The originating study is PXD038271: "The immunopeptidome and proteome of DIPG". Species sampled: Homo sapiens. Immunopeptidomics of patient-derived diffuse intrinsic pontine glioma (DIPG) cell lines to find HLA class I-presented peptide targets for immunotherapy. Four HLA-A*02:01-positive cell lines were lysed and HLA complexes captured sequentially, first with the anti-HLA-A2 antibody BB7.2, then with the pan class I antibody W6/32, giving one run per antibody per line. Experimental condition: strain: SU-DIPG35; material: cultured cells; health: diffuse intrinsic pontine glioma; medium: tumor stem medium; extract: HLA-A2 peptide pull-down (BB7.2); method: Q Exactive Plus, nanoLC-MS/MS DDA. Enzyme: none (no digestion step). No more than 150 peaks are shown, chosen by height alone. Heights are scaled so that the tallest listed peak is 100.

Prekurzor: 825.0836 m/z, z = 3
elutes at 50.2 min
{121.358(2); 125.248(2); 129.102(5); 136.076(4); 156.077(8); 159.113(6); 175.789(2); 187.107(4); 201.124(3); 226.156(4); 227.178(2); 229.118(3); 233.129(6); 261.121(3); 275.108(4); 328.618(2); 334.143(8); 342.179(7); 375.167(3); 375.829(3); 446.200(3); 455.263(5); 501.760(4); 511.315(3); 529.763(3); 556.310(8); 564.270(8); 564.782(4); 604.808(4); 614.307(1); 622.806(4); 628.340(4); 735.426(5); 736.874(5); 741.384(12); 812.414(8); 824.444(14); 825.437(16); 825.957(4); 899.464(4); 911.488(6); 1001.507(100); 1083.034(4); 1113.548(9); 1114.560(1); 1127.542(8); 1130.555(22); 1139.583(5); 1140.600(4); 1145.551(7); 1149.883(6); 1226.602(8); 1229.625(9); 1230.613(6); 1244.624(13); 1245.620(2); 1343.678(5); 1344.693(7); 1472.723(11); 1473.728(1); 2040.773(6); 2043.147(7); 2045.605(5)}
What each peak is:
imm(Y)	136.076
y1	156.077
a2	159.113
b2	187.107
int. TV	201.124
int. PK	226.156
int. VE	229.118
b3	334.143
y3	342.179
int. PYN	375.167
int. PYNA	446.200
y4	455.263
y5	556.310
b11-H2O++	564.270
b12-NH3++	614.307
b12++	622.806
b14++	736.874
y7	741.384
y9	1001.507
b11-H2O	1127.542
y10	1130.555
b11	1145.551
b12-H2O	1226.602
y11	1229.625
b12	1244.624
b12 13C	1245.620
b13	1343.678
b13 13C	1344.693
b14	1472.723
b14 13C	1473.728
First choice: SVM(ox)PSPKVSDTVVEPYNATLSVH
Match probability: 99%
Modified residues: oxidation on M3; Explained intensity: 64%; Neutral mass: 2472.229 Da; Stretches of unproven order: S1-V2, P4-T11, P15-Y16, N17-A18, S21-V22